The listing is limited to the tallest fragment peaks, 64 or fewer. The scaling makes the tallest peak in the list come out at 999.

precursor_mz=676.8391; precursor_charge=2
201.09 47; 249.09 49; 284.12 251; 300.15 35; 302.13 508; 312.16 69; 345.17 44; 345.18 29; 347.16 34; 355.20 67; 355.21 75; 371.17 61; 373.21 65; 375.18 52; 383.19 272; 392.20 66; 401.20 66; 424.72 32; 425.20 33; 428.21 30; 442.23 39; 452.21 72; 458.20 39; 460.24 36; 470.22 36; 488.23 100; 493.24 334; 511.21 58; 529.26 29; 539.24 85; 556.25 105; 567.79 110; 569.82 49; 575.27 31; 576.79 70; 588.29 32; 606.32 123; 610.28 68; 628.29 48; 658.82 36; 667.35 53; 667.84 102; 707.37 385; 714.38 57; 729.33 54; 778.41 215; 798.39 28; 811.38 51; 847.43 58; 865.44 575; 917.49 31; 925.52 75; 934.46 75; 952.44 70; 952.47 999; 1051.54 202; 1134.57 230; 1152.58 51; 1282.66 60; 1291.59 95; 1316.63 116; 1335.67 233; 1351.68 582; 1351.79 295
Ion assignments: 493.24 y4, 606.32 y5, 707.37 y6, 778.41 y7, 865.44 y8, 952.47 y9, 1051.54 y10, 1152.58 y11, 576.79 y11++, 201.09 b2, 302.13 b3, 401.20 b4, 488.23 b5, 575.27 b6, 847.43 y8-H2O, 934.46 y9-H2O, 1134.57 y11-H2O, 567.79 y11-H2O++, 284.12 b3-H2O, 383.19 b4-H2O, 470.22 b5-H2O, 628.29 b7-H2O, 729.33 b8-H2O, 373.21 a4, 460.24 a5, 667.84 p-H2O++
Sequences that fit:
- AETVSSATLTNMK, 99%
Chemical formula: C55H97N15O22S
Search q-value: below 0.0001
Source protein: TonB-dependent receptor (Amuc_0336, B2UMW9)
Position in protein: 64-76
Species: Akkermansia muciniphila

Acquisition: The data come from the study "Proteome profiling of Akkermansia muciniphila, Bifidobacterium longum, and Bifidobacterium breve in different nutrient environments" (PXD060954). Species: Akkermansia muciniphila ATCC BAA-835. The sample: strain: ATCC BAA-835; treatment: monoculture; medium: BHI base medium; material: cell pellet; time: 24 h. Digested with trypsin. Measurements were performed with timsTOF Pro as the instrument.